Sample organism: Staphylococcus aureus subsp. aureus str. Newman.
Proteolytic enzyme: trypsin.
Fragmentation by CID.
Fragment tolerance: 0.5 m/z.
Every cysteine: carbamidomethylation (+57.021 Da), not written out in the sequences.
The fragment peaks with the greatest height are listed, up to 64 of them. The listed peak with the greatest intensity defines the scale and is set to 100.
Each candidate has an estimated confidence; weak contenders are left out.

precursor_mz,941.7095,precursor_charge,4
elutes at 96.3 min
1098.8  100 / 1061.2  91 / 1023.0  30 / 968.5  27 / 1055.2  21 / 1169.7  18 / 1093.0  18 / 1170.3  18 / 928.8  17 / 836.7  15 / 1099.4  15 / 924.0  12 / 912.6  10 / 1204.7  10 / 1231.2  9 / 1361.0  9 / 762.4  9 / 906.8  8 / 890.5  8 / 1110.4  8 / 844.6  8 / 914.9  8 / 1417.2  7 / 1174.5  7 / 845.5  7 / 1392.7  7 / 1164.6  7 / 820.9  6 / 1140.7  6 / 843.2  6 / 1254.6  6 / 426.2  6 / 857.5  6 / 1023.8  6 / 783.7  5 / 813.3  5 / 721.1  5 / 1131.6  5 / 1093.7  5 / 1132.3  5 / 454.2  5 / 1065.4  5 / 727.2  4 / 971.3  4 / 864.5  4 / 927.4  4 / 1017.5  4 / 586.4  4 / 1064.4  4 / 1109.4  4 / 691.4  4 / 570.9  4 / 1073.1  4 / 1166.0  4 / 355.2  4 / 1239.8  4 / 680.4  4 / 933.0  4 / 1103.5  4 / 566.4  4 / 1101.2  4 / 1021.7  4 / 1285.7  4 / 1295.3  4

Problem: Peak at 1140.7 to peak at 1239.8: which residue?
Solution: A difference of 99.1 is observed; it matches valine (V), residue mass 99.1.

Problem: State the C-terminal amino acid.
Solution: The residue is lysine (K).

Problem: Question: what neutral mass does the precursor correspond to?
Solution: It comes to 3762.809 Da, via (m/z − 1.00728) × 4.

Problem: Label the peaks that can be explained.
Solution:
y7 912.6
y9 1140.7
y10 1239.8
y20++ 1174.5
y21++ 1231.2
y22++ 1295.3
y23+++ 906.8
y25+++ 968.5
y26+++ 1023.0
y27+++ 1061.2
y30+++ 1169.7
b19++ 1099.4
b3-NH3 355.2
b4-NH3 454.2
b5-H2O 566.4
b6-H2O 680.4
b11-H2O 1285.7
b21-H2O++ 1204.7
b24-H2O++ 1361.0

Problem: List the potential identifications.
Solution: QENVLNYANEQLEEQNSK[+8.0142]GDNVVDINSYK[+8.0142]QEK[+8.0142], very high, 99%

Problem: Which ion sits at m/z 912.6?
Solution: At m/z 912.6: y7, corresponding to the last 7 residues (NSYKQEK), charge 1+.

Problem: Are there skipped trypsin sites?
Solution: Zero.